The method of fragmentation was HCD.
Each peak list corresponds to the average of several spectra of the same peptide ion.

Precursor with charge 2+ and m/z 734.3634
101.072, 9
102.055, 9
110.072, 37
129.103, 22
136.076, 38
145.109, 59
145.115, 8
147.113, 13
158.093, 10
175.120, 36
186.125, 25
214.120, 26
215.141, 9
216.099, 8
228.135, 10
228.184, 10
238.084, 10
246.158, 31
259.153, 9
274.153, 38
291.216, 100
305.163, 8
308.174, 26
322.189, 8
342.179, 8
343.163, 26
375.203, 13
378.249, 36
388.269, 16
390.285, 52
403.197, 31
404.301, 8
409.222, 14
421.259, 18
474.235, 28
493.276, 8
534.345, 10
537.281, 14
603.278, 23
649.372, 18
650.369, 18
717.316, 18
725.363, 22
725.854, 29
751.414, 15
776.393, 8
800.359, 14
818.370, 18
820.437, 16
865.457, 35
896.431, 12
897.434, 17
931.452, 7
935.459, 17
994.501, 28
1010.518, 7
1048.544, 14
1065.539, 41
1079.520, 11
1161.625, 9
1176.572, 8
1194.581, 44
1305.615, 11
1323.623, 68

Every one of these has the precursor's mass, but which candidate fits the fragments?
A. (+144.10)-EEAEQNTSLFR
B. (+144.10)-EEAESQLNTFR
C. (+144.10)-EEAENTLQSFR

(+144.10)-EEAENTLQSFR (C).

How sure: 0.99
Fragment ions:
- 101.072: Imm-Q
- 102.055: Imm-E
- 145.109: whole tag
- 158.093: y1-NH3
- 175.120: y1
- 215.141: internal TL
- 216.099: internal NT
- 246.158: a1
- 274.153: b1
- 305.163: y2-NH3
- 322.189: y2
- 375.203: a2
- 403.197: b2
- 409.222: y3
- 474.235: b3
- 537.281: y4
- 603.278: b4
- 650.369: y5
- 717.316: b5
- 725.363: precursor-H2O²⁺
- 725.854: precursor-NH3²⁺
- 751.414: y6
- 800.359: b6-H2O
- 818.370: b6
- 865.457: y7
- 931.452: b7
- 994.501: y8
- 1065.539: y9
- 1176.572: y10-H2O
- 1194.581: y10